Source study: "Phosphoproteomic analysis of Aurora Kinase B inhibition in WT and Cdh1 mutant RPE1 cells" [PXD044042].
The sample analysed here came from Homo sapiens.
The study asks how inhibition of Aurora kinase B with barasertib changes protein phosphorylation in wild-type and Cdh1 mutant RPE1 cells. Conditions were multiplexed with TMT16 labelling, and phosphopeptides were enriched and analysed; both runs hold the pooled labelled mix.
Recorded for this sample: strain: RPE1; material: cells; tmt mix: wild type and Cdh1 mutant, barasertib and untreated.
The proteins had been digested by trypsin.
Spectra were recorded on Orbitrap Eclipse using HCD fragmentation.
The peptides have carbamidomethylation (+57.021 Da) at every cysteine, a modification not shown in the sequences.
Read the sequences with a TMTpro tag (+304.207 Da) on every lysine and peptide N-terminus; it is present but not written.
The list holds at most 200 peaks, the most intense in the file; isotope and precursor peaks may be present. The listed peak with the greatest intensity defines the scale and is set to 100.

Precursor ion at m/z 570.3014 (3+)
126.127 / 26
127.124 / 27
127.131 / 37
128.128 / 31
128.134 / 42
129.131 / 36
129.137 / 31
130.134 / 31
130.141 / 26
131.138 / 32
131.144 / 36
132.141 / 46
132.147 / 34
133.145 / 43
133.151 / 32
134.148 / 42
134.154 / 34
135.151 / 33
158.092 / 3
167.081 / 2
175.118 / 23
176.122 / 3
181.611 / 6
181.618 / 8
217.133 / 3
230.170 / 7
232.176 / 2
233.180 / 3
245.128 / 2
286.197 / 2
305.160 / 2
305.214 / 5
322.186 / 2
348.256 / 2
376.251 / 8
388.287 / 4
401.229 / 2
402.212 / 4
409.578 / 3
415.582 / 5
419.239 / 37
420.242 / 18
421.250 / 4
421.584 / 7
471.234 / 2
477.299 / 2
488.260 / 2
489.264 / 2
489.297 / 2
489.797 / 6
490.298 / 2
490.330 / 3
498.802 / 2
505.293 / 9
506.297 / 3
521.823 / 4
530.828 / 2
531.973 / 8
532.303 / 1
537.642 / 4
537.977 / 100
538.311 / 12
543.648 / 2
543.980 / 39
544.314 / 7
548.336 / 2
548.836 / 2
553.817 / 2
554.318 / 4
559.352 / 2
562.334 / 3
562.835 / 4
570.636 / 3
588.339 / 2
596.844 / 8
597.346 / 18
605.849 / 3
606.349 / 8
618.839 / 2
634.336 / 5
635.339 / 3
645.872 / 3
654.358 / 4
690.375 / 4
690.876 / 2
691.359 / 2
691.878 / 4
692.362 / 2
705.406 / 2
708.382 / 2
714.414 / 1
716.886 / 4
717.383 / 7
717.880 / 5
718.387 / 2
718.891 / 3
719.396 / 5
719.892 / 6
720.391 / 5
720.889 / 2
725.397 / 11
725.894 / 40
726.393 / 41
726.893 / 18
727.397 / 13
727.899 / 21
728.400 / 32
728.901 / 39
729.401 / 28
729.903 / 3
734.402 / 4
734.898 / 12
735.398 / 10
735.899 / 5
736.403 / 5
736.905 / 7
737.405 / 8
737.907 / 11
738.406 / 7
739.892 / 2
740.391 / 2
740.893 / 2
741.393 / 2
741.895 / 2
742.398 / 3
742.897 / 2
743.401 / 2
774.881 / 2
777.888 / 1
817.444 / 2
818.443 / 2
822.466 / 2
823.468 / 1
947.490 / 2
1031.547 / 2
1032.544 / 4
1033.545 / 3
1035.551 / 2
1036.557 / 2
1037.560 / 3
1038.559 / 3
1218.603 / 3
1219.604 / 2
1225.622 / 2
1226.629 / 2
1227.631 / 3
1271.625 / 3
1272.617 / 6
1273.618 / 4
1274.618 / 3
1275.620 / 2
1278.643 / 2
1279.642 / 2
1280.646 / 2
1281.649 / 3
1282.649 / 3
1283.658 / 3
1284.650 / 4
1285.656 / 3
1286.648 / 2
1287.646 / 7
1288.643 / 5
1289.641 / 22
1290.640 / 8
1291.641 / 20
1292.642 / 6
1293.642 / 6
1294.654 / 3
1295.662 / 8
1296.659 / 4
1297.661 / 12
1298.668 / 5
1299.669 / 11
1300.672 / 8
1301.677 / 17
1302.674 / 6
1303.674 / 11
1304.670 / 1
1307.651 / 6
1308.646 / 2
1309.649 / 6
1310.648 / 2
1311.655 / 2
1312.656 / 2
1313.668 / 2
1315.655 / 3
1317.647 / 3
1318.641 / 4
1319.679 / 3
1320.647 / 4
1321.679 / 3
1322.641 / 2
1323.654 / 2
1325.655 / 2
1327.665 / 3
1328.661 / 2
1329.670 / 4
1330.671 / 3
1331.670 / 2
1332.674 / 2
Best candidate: AEEGKS[Phospho]PFR
Assignment confidence: 99%
Modified residues: phosphorylation on S6
Chemical formula: C60[13C]14H120N15[15N]4O24P
Monoisotopic mass: 1707.8842 Da
Precursor error: -1.1 ppm
Explained intensity: 44%
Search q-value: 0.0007
Protein: Zinc finger protein 609 (ZNF609, O15014)
Protein positions: 753-761
Taxon: Homo sapiens
Precursor neutral mass: 1707.882 Da
Annotated peaks: 132.141 reporter, 133.145 reporter, 134.148 reporter, 128.134 reporter, 419.239 y3, 127.131 reporter, 131.144 reporter, 129.131 reporter, 134.154 reporter, 132.147 reporter, 135.151 reporter, 131.138 reporter, 133.151 reporter, 128.128 reporter, 129.137 reporter, 130.134 reporter, 127.124 reporter, 130.141 reporter, 126.127 reporter, 175.118 y1, 420.242 y3 isotope, 505.293 b2, 376.251 b1, 596.844 b6-H3PO4++, 305.214 intact tag, 634.336 b3, 537.642 prec-H3PO4+++, 562.835 b5++ isotope, 402.212 y3-NH3, 421.250 y3 2nd isotope, 562.334 b5++, 158.092 y1-NH3, 635.339 b3 isotope, 506.297 b2 isotope, 176.122 y1 isotope, 489.297 y6-H3PO4++, 488.260 y4-H3PO4, 691.359 b4, 305.160 y2-NH3, 401.229 y3-H2O, 553.817 b5-NH3++, 348.256 a1, 477.299 a2, 692.362 b4 isotope, 322.186 y2